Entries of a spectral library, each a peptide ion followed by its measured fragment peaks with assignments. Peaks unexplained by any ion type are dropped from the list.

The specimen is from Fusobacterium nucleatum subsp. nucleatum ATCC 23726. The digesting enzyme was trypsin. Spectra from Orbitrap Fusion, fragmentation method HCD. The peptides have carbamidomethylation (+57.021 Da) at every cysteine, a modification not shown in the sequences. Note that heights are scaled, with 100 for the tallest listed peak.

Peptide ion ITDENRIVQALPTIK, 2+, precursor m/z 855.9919
147.113 ... 41 [y1]
187.144 ... 9 [a2]
197.129 ... 5 [b2-H2O]
215.139 ... 15 [b2]
242.187 ... 7 [y2-H2O]
260.197 ... 43 [y2]
294.182 ... 23 [int(LPT-H2O)]
299.172 ... 5 [int(VQA)]
312.156 ... 5 [b3-H2O]
312.192 ... 10 [int(LPT)]
361.245 ... 11 [y3]
440.287 ... 20 [y4-H2O]
458.298 ... 84 [y4]
471.257 ... 5 [b8 2+]
535.287 ... 21 [b9 2+]
570.805 ... 22 [b10 2+]
571.383 ... 6 [y5]
642.420 ... 5 [y6]
691.413 ... 6 [y12 2+]
729.355 ... 15 [b6]
814.441 ... 5 [a7]
842.439 ... 9 [b7]
913.510 ... 6 [a8]
941.507 ... 19 [b8]
1069.564 ... 19 [b9]
1112.607 ... 29 [a10]
1140.602 ... 63 [b10]
1225.691 ... 94 [a11]
1253.687 ... 100 [b11]
1423.794 ... 10 [a13]
1433.776 ... 11 [b13-H2O]
1451.786 ... 15 [b13]
Confidence: almost certain

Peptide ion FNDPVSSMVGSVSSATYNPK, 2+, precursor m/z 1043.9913
169.134 ... 40 [int(PV-CO)]
185.092 ... 7 [int(DP-CO)]
197.129 ... 27 [int(PV)]
213.087 ... 13 [int(DP)]
226.155 ... 8 [y2-H2O]
230.078 ... 6 [int(ND)]
244.166 ... 48 [y2]
245.093 ... 7 [b2-NH3]
262.119 ... 19 [b2]
266.151 ... 13 [int(PVS-H2O)]
278.114 ... 5 [int(YN)]
284.161 ... 31 [int(PVS)]
312.156 ... 12 [int(DPV)]
327.131 ... 7 [int(NDP)]
341.183 ... 22 [y3-NH3]
358.210 ... 34 [y3]
360.120 ... 12 [b3-NH3]
371.193 ... 11 [int(PVSS)]
377.146 ... 49 [b3]
379.161 ... 6 [int(TYN)]
405.179 ... 7 [int(VSSM)]
426.199 ... 5 [int(NDPV)]
450.200 ... 9 [int(ATYN)]
457.173 ... 13 [b4-NH3]
474.200 ... 14 [b4]
502.234 ... 12 [int(PVSSM)]
504.247 ... 5 [y4-NH3]
521.274 ... 18 [y4]
545.271 ... 6 [a5]
573.268 ... 11 [b5]
601.303 ... 9 [int(PVSSMV)]
622.321 ... 28 [y5]
660.300 ... 7 [b6]
693.358 ... 17 [y6]
747.332 ... 9 [b7]
780.391 ... 19 [y7]
867.422 ... 42 [y8]
878.374 ... 7 [b8]
966.487 ... 17 [y9]
1053.522 ... 18 [y10]
1110.545 ... 100 [y11]
1209.613 ... 47 [y12]
1340.654 ... 19 [y13]
1427.686 ... 20 [y14]
1496.717 ... 8 [y15-H2O]
1514.718 ... 31 [y15]
1613.778 ... 5 [y16]
1710.835 ... 6 [y17]
Confidence: almost certain